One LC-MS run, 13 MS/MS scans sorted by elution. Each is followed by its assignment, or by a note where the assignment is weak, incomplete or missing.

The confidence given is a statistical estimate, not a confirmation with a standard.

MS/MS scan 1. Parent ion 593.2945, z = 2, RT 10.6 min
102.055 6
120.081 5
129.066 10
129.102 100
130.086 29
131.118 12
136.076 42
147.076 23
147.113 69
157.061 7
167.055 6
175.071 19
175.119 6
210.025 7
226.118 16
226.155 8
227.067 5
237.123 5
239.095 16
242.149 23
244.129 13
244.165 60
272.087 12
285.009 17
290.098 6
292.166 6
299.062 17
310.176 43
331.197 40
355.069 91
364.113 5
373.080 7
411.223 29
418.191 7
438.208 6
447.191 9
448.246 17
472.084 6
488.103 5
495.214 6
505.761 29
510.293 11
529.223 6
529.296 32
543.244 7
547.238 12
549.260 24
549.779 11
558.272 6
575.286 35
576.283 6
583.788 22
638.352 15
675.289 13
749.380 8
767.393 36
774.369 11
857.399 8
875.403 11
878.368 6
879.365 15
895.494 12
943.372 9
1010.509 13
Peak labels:
| m/z | ion |
|---|---|
| 147.11 | y1 |
| 310.18 | y2 |
| 411.22 | y3 |
| 510.29 | y4 |
| 638.35 | y5 |
| 767.39 | y6 |
| 895.49 | y7 |
| 448.25 | y7 2+ |
| 1010.51 | y8 |
| 505.76 | y8 2+ |
| 175.07 | b2 |
| 290.10 | b3 |
| 418.19 | b4 |
| 547.24 | b5 |
| 675.29 | b6 |
| 774.37 | b7 |
| 875.40 | b8 |
| 438.21 | b8 2+ |
| 129.10 | y1-H2O |
| 130.09 | y1-NH3 |
| 292.17 | y2-H2O |
| 749.38 | y6-H2O |
| 157.06 | b2-H2O |
| 272.09 | b3-H2O |
| 529.22 | b5-H2O |
| 857.40 | b8-H2O |
| 147.08 | a2 |
| 583.79 | p-H2O 2+ |
| 244.13 | internal-DK |
| 102.06 | imm E |
| 136.08 | imm Y |
Potential peptides: {"SSDKEQVTYK with an M+1 precursor": "very high"}

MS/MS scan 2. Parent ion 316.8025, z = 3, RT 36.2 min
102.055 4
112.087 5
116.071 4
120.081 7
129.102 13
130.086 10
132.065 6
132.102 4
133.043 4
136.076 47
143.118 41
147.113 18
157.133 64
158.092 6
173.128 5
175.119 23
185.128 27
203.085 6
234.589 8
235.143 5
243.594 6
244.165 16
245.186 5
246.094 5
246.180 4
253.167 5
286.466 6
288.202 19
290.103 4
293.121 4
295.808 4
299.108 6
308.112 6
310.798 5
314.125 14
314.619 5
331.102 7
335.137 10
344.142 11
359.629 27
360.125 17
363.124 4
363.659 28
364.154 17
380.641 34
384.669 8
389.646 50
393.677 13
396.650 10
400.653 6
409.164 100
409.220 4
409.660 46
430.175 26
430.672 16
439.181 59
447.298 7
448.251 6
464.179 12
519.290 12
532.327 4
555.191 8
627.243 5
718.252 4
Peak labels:
| m/z | ion |
|---|---|
| 175.12 | y1 |
| 288.20 | y2 |
| 308.11 | y4 2+ |
| 389.65 | y5 2+ |
| 439.18 | y6 2+ |
| 293.12 | y6 3+ |
| 158.09 | y1-NH3 |
| 299.11 | y4-H2O 2+ |
| 380.64 | y5-H2O 2+ |
| 430.18 | y6-H2O 2+ |
| 143.12 | a2 |
| 310.80 | p-H2O 3+ |
| 112.09 | imm R-NH3 |
| 133.04 | imm C(cam) |
| 136.08 | imm Y |
Potential peptides: {"AVYEC[Carbamidomethyl]LR with a calcium ion in place of two protons (+37.947 Da); the site is not settled": "high"}

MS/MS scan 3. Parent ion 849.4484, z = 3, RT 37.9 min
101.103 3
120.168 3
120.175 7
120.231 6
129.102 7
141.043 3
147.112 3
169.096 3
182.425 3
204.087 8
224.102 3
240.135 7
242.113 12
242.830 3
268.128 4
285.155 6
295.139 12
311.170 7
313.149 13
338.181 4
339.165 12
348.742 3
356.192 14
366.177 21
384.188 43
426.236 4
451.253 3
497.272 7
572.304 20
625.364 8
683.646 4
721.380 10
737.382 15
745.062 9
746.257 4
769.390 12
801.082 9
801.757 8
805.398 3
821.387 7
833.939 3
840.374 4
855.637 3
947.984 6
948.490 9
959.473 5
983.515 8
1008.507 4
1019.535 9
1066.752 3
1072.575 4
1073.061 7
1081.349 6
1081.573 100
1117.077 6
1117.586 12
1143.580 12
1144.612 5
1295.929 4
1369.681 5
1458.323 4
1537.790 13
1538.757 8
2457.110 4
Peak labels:
| m/z | ion |
|---|---|
| 147.11 | y1 |
| 821.39 | y8 |
| 1143.58 | y11 |
| 572.30 | y11 2+ |
| 1369.68 | y13 |
| 1537.79 | y15 |
| 769.39 | y15 2+ |
| 947.98 | y19 2+ |
| 983.52 | y20 2+ |
| 1081.57 | y22 2+ |
| 1117.08 | y23 2+ |
| 242.11 | b3 |
| 313.15 | b4 |
| 384.19 | b5 |
| 129.10 | y1-H2O |
| 1072.58 | y22-H2O 2+ |
| 1073.06 | y22-NH3 2+ |
| 224.10 | b3-H2O |
| 295.14 | b4-H2O |
| 366.18 | b5-H2O |
| 285.16 | a4 |
| 356.19 | a5 |
| 169.10 | internal-PA |
| 240.14 | internal-PAA |
| 426.24 | internal-PVASA |
| 497.27 | internal-PVASAA |
| 948.49 | y19 2+ M+1 |
| 1117.59 | y23 2+ M+1 |
Potential peptides: {"SGPAAPVASAAKPAPEPPKPTSSSSQK with an M+1 precursor": "high"}

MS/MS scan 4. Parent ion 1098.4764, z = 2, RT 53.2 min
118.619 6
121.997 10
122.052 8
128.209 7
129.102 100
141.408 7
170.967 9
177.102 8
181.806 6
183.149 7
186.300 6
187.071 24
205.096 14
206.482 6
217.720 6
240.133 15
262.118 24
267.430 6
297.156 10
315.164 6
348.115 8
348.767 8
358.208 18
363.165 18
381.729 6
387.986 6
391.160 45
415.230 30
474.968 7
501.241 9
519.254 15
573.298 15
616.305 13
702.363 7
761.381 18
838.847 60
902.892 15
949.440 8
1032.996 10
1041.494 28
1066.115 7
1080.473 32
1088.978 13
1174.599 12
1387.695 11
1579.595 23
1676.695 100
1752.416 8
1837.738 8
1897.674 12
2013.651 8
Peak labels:
| m/z | ion |
|---|---|
| 358.21 | y4 |
| 415.23 | y5 |
| 573.30 | y7 |
| 761.38 | y9 |
| 949.44 | y11 |
| 1080.47 | y12 |
| 1676.70 | y18 |
| 838.85 | y18 2+ |
| 902.89 | y19 2+ |
| 205.10 | b2 |
| 262.12 | b3 |
| 391.16 | b4 |
| 519.25 | b5 |
| 616.31 | b6 |
| 1837.74 | b19 |
| 129.10 | y1-H2O |
| 501.24 | b5-H2O |
| 177.10 | a2 |
| 363.17 | a4 |
| 1088.98 | p-H2O 2+ |
| 187.07 | internal-GE |
| 297.16 | internal-GEK-H2O |
| 315.16 | internal-GEK |
Potential peptides: {"GFGEKPPGDDDMGMSTSAGPGGK with an M+1 precursor": "very high"}

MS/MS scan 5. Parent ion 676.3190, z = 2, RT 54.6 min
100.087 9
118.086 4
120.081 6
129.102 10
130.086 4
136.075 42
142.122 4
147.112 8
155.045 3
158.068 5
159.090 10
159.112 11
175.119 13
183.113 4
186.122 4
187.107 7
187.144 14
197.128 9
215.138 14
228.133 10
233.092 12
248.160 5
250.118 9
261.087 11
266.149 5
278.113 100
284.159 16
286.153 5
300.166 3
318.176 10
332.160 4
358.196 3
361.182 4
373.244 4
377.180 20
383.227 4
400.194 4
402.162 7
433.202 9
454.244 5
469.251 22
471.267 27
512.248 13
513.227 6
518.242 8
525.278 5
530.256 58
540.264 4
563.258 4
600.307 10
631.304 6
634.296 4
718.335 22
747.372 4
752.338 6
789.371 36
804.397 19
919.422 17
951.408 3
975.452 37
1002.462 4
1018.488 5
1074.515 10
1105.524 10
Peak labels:
| m/z | ion |
|---|---|
| 147.11 | y1 |
| 318.18 | y3 |
| 433.20 | y4 |
| 530.26 | y5 |
| 631.30 | y6 |
| 718.34 | y7 |
| 789.37 | y8 |
| 975.45 | y9 |
| 1074.52 | y10 |
| 278.11 | b2 |
| 377.18 | b3 |
| 563.26 | b4 |
| 634.30 | b5 |
| 919.42 | b8 |
| 129.10 | y1-H2O |
| 130.09 | y1-NH3 |
| 300.17 | y3-H2O |
| 513.23 | y5-NH3 |
| 261.09 | b2-NH3 |
| 250.12 | a2 |
| 286.15 | internal-VW |
| 400.19 | internal-NVW |
| 136.08 | imm Y |
| 159.09 | imm W |
Potential peptides: {"YNVWASTPN[Deamidated]GNK": "very high"}

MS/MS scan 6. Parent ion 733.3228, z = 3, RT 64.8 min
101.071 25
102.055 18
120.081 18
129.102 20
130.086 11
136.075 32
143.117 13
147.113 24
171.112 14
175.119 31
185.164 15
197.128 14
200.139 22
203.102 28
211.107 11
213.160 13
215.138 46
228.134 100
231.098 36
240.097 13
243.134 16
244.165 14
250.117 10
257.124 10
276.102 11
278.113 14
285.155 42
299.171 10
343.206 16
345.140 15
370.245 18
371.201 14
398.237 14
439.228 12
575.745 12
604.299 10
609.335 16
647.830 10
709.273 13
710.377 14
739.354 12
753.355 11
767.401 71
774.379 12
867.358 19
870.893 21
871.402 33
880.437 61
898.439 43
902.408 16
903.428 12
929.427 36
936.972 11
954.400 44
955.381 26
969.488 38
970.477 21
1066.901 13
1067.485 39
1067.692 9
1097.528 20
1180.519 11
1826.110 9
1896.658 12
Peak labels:
| m/z | ion |
|---|---|
| 175.12 | y1 |
| 439.23 | y3 |
| 609.34 | y5 |
| 710.38 | y6 |
| 767.40 | y7 |
| 898.44 | y8 |
| 969.49 | y9 |
| 1097.53 | y10 |
| 231.10 | b2 |
| 345.14 | b3 |
| 880.44 | y8-H2O |
| 604.30 | y11-H2O 2+ |
| 203.10 | a2 |
| 101.07 | imm Q |
| 102.06 | imm E |
| 136.08 | imm Y |
Potential peptides: {"TENYTDTM[Oxidation]QQAMGTGLTYR with an M+1 precursor": "very high"}

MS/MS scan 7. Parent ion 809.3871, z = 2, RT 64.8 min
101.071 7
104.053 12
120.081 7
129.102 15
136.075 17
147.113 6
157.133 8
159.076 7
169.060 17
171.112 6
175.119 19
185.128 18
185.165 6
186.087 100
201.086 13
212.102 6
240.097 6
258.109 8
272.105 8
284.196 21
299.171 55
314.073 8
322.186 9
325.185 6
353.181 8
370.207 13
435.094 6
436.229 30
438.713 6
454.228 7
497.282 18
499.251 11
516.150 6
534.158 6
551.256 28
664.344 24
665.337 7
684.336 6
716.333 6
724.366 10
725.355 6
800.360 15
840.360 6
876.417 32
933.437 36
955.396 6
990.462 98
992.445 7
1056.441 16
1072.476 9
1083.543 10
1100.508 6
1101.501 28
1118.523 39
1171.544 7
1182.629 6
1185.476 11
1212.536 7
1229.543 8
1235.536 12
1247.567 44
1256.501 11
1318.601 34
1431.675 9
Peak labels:
| m/z | ion |
|---|---|
| 175.12 | y1 |
| 322.19 | y2 |
| 436.23 | y3 |
| 551.26 | y4 |
| 664.34 | y5 |
| 876.42 | y7 |
| 438.71 | y7 2+ |
| 933.44 | y8 |
| 990.46 | y9 |
| 1118.52 | y10 |
| 1247.57 | y11 |
| 1318.60 | y12 |
| 1431.68 | y13 |
| 186.09 | b2 |
| 299.17 | b3 |
| 370.21 | b4 |
| 499.25 | b5 |
| 684.34 | b7 |
| 1100.51 | y10-H2O |
| 1101.50 | y10-NH3 |
| 1229.54 | y11-H2O |
| 169.06 | b2-NH3 |
| 353.18 | b4-NH3 |
| 157.13 | internal-LA-CO |
| 185.13 | internal-LA |
| 201.09 | internal-AE |
| 212.10 | internal-GGP |
| 240.10 | internal-EQ-H2O |
| 258.11 | internal-EQ |
| 101.07 | imm Q |
| 120.08 | imm F |
Potential peptides: {"GQLAEQGGPDIDNFR with an M+1 precursor": "very high"}

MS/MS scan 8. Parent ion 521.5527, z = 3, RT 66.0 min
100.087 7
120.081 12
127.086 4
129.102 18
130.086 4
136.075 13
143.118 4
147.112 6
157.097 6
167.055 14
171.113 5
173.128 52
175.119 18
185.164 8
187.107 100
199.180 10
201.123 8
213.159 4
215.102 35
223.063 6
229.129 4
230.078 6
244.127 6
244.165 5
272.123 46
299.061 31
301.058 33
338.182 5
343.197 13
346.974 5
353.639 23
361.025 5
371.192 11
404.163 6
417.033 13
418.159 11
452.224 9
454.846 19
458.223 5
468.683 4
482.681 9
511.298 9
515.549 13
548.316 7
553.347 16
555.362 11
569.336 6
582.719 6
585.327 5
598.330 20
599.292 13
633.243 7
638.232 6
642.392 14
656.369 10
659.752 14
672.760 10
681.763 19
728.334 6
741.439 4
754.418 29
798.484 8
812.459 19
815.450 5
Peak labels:
| m/z | ion |
|---|---|
| 175.12 | y1 |
| 338.18 | y2 |
| 452.22 | y3 |
| 599.29 | y4 |
| 728.33 | y5 |
| 582.72 | y9 2+ |
| 633.24 | y10 2+ |
| 681.76 | y11 2+ |
| 454.85 | y11 3+ |
| 201.12 | b2 |
| 672.76 | y11-H2O 2+ |
| 173.13 | a2 |
| 515.55 | p-H2O 3+ |
| 120.08 | imm F |
| 136.08 | imm Y |
Potential peptides: {"SIPTGPDEEFNYR + a calcium ion in place of two protons (+37.947 Da) (site open)": "moderate"}

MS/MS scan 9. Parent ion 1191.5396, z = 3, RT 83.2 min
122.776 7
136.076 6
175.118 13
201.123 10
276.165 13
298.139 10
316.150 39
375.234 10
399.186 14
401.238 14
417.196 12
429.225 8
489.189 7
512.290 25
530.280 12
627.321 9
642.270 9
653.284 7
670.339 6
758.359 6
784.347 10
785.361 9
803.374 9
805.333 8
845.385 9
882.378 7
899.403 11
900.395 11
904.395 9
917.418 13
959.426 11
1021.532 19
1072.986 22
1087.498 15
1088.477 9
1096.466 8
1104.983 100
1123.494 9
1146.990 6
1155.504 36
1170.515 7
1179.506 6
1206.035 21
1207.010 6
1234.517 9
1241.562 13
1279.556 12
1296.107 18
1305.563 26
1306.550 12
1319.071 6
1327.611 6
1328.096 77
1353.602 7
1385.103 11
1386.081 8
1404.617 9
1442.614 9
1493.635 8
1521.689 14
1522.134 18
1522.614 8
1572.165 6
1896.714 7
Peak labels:
| m/z | ion |
|---|---|
| 175.12 | y1 |
| 276.17 | y2 |
| 375.23 | y3 |
| 512.29 | y4 |
| 627.32 | y5 |
| 758.36 | y6 |
| 845.39 | y7 |
| 959.43 | y8 |
| 1087.50 | y9 |
| 1234.52 | y10 |
| 1305.56 | y11 |
| 653.28 | y11 2+ |
| 1404.62 | y12 |
| 784.35 | y13 2+ |
| 1104.98 | y20 2+ |
| 1155.50 | y21 2+ |
| 1206.04 | y22 2+ |
| 1279.56 | y23 2+ |
| 1328.10 | y24 2+ |
| 1385.10 | y25 2+ |
| 1442.61 | y26 2+ |
| 1572.17 | y29 2+ |
| 201.12 | b2 |
| 316.15 | b3 |
| 530.28 | b5 |
| 803.37 | b8 |
| 917.42 | b9 |
| 1241.56 | y11-CH4SO |
| 1072.99 | y20-CH4SO 2+ |
| 1096.47 | y20-NH3 2+ |
| 1146.99 | y21-NH3 2+ |
| 1319.07 | y24-H2O 2+ |
| 298.14 | b3-H2O |
| 670.34 | b7-H2O |
| 785.36 | b8-H2O |
| 899.40 | b9-H2O |
| 900.40 | b9-NH3 |
| 417.20 | internal-SDLT |
| 136.08 | imm Y |
Potential peptides: {"LSDLTGTDNPFTTPGSAEAEYVAM[Oxidation]QNSMDHVTR with an M+1 precursor": "very high"}

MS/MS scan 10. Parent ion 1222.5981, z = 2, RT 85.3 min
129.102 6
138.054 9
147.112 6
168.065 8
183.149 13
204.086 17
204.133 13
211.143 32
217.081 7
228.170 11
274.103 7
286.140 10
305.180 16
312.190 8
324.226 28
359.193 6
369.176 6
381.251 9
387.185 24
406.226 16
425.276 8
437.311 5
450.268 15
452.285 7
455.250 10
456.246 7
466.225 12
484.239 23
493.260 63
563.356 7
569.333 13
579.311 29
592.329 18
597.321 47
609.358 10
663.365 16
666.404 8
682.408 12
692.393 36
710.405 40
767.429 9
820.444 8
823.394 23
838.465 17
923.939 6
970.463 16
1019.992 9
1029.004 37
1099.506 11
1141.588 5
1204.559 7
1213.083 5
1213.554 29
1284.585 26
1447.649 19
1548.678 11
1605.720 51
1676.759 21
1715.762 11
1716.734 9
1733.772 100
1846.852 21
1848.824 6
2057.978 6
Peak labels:
| m/z | ion |
|---|---|
| 147.11 | y1 |
| 204.13 | y2 |
| 305.18 | y3 |
| 406.23 | y4 |
| 493.26 | y5 |
| 592.33 | y6 |
| 663.37 | y7 |
| 823.39 | y8 |
| 970.46 | y9 |
| 1099.51 | y10 |
| 1213.55 | y11 |
| 1284.59 | y12 |
| 1447.65 | y13 |
| 1548.68 | y14 |
| 1605.72 | y15 |
| 1676.76 | y16 |
| 1733.77 | y17 |
| 1846.85 | y18 |
| 923.94 | y18 2+ |
| 1029.00 | y20 2+ |
| 286.14 | b3 |
| 387.19 | b4 |
| 484.24 | b5 |
| 597.32 | b6 |
| 710.41 | b7 |
| 767.43 | b8 |
| 838.47 | b9 |
| 129.10 | y1-H2O |
| 1715.76 | y17-H2O |
| 1716.73 | y17-NH3 |
| 1019.99 | y20-H2O 2+ |
| 369.18 | b4-H2O |
| 466.23 | b5-H2O |
| 579.31 | b6-H2O |
| 692.39 | b7-H2O |
| 820.44 | b9-H2O |
| 1141.59 | b12-H2O |
| 359.19 | a4 |
| 456.25 | a5 |
| 682.41 | a7 |
| 1213.08 | p-H2O 2+ |
| 183.15 | internal-PL-CO |
| 211.14 | internal-PL |
| 217.08 | internal-DT |
| 274.10 | internal-GDT |
| 312.19 | internal-TPL |
| 324.23 | internal-PLI |
| 381.25 | internal-PLIG |
| 425.28 | internal-TPLI |
| 452.29 | internal-PLIGA |
Potential peptides: {"IGDTPLIGAGTYANEFC[Carbamidomethyl]AVSTTGK with an M+1 precursor": "very high"}

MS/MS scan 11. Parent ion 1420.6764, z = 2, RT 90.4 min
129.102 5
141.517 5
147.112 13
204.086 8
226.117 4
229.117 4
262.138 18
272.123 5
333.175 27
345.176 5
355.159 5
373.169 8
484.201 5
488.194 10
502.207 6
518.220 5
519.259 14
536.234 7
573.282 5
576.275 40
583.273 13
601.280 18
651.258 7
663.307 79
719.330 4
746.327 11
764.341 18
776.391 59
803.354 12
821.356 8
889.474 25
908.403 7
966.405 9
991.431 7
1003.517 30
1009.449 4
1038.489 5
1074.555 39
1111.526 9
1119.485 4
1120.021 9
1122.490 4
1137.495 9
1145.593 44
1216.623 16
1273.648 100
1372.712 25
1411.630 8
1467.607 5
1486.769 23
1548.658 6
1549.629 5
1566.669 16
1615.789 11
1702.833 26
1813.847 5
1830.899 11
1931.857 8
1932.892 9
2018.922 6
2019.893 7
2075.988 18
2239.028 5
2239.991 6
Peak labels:
| m/z | ion |
|---|---|
| 147.11 | y1 |
| 262.14 | y2 |
| 333.18 | y3 |
| 519.26 | y4 |
| 576.28 | y5 |
| 663.31 | y6 |
| 776.39 | y7 |
| 889.47 | y8 |
| 1003.52 | y9 |
| 1074.56 | y10 |
| 1145.59 | y11 |
| 1216.62 | y12 |
| 1273.65 | y13 |
| 1372.71 | y14 |
| 1486.77 | y15 |
| 1615.79 | y16 |
| 1702.83 | y17 |
| 1830.90 | y18 |
| 2075.99 | y21 |
| 1038.49 | y21 2+ |
| 2239.03 | y22 |
| 1120.02 | y22 2+ |
| 229.12 | b2 |
| 502.21 | b5 |
| 601.28 | b6 |
| 764.34 | b7 |
| 821.36 | b8 |
| 908.40 | b9 |
| 1009.45 | b10 |
| 1137.50 | b11 |
| 1467.61 | b14 |
| 1566.67 | b15 |
| 129.10 | y1-H2O |
| 1813.85 | y18-NH3 |
| 1111.53 | y22-NH3 2+ |
| 484.20 | b5-H2O |
| 583.27 | b6-H2O |
| 746.33 | b7-H2O |
| 803.35 | b8-H2O |
| 991.43 | b10-H2O |
| 1119.49 | b11-H2O |
| 1548.66 | b15-H2O |
| 573.28 | a6 |
| 1411.63 | p-NH3 2+ |
| 272.12 | internal-N[Deamidated]GV |
| 373.17 | internal-TN[Deamidated]GV |
Potential peptides: {"LDTN[Deamidated]GVYGSTQSENVGAAANILSGWADK with an M+1 precursor": "high"}

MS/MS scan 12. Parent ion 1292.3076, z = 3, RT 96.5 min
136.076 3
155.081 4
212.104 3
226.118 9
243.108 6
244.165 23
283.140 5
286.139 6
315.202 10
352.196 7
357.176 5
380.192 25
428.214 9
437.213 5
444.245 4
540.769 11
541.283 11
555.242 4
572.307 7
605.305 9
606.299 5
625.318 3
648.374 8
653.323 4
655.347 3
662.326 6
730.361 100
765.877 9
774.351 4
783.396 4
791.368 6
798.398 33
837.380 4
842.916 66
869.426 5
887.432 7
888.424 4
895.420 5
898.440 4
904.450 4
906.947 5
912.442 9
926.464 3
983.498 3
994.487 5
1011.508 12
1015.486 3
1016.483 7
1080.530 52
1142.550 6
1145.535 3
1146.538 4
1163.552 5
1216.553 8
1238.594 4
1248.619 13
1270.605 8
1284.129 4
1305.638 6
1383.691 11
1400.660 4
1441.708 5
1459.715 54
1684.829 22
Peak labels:
| m/z | ion |
|---|---|
| 244.17 | y2 |
| 315.20 | y3 |
| 444.25 | y4 |
| 572.31 | y6 |
| 798.40 | y8 |
| 926.46 | y10 |
| 1080.53 | y12 |
| 540.77 | y12 2+ |
| 1248.62 | y14 |
| 1305.64 | y15 |
| 653.32 | y15 2+ |
| 1459.72 | y17 |
| 730.36 | y17 2+ |
| 765.88 | y18 2+ |
| 1684.83 | y20 |
| 842.92 | y20 2+ |
| 906.95 | y21 2+ |
| 286.14 | b3 |
| 357.18 | b4 |
| 428.21 | b5 |
| 783.40 | b8 |
| 912.44 | b9 |
| 1011.51 | b10 |
| 1441.71 | y17-H2O |
| 898.44 | y21-NH3 2+ |
| 895.42 | b9-NH3 |
| 994.49 | b10-NH3 |
| 155.08 | internal-PG |
| 212.10 | internal-PGG |
| 226.12 | internal-QP |
| 243.11 | internal-NQ |
| 283.14 | internal-QPG |
| 380.19 | internal-PGAPG |
| 437.21 | internal-PGAPGG |
| 555.24 | internal-PEGAEA |
| 136.08 | imm Y |
Potential peptides: {"DGIAALNQEVM[Oxidation]QLGQSLYNQPGAPGGPAPGGAPEGAEAPK with an M+1 precursor": "low", "DGIAALNQEVM[Oxidation]QLGQSLYN[Deamidated]QPGAPGGPAPGGAPEGAEAPK": "very low"}
Deamidation and a 13C precursor both add about 1 Da.

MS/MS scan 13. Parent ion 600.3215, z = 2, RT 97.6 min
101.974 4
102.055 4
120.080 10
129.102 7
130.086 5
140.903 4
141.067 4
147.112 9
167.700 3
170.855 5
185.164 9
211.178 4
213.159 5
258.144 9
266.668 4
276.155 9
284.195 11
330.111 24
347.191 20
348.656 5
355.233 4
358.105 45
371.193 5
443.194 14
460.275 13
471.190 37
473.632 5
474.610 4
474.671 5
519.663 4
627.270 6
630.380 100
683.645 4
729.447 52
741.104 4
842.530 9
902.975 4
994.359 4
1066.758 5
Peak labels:
| m/z | ion |
|---|---|
| 147.11 | y1 |
| 276.16 | y2 |
| 347.19 | y3 |
| 460.28 | y4 |
| 630.38 | y6 |
| 729.45 | y7 |
| 842.53 | y8 |
| 358.11 | b3 |
| 471.19 | b4 |
| 129.10 | y1-H2O |
| 130.09 | y1-NH3 |
| 258.14 | y2-H2O |
| 330.11 | a3 |
| 443.19 | a4 |
| 185.16 | internal-VL-CO |
| 213.16 | internal-VL |
| 284.20 | internal-GLL |
| 355.23 | internal-GLLA |
| 102.06 | imm E |
Potential peptides: {"C[Pyro-carbamidomethyl]DVLVGLLAEK": "moderate"}

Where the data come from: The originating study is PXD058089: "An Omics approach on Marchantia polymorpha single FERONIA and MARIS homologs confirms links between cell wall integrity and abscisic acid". Source species: Marchantia polymorpha. Experimental condition: run type: fraction series; material: thallus with rhizoids; pooled conditions: Tak-1, Tak-2, Mpfer-1, Mpmri-1; extract: strong cation exchange fractionation; fraction: SCX fraction 5. Enzyme used for proteolysis: trypsin. Instrument: Q Exactive Plus (fragmentation by HCD).